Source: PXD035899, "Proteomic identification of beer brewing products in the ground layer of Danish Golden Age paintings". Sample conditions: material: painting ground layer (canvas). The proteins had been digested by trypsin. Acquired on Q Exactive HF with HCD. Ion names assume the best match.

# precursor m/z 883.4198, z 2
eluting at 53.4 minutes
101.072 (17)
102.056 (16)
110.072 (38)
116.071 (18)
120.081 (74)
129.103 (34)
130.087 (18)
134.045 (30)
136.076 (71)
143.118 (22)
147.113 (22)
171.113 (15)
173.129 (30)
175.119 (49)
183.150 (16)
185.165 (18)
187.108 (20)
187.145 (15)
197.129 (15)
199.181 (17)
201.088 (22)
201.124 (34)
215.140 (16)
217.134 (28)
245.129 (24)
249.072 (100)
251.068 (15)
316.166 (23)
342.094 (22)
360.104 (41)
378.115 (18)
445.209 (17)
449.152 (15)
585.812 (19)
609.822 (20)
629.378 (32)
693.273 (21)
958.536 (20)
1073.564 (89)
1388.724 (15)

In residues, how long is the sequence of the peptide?
Number of residues: 15.

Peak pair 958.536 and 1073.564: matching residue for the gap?
The residue matching the gap of 115.028 is aspartate (D), residue mass 115.027.

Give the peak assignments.
134.05 is y1; 249.07 is y2; 378.12 is y3; 449.15 is y4; 693.27 is y6; 629.38 is b5; 958.54 is b8; 1073.56 is b9; 585.81 is b10^2; 1388.72 is b12; 360.10 is y3-H2O; 173.13 is SI-CO internal; 187.11 is VS internal; 201.09 is AE internal; 201.12 is SI internal; 217.13 is PF-CO internal; 245.13 is PF internal; 316.17 is PFA internal; 445.21 is PFAE internal; 102.06 is immonium E; 120.08 is immonium F; 136.08 is immonium Y

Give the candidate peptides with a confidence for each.
RYPIVSIEDPFAEDD (prob. 0.99)

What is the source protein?
Enolase 1 (ENO1, P00924, Saccharomyces cerevisiae), residues 289 to 303 (other genes whose proteins hold it: 1).

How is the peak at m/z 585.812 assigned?
Assignment for m/z 585.812: b10^2, i.e. the first 10 residues (RYPIVSIEDP), charge 2+.

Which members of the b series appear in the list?
b5, b8, b9, b10 and b12.

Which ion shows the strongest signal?
The ion at m/z 249.072 is y2, corresponding to the last 2 residues (DD), charge 1+.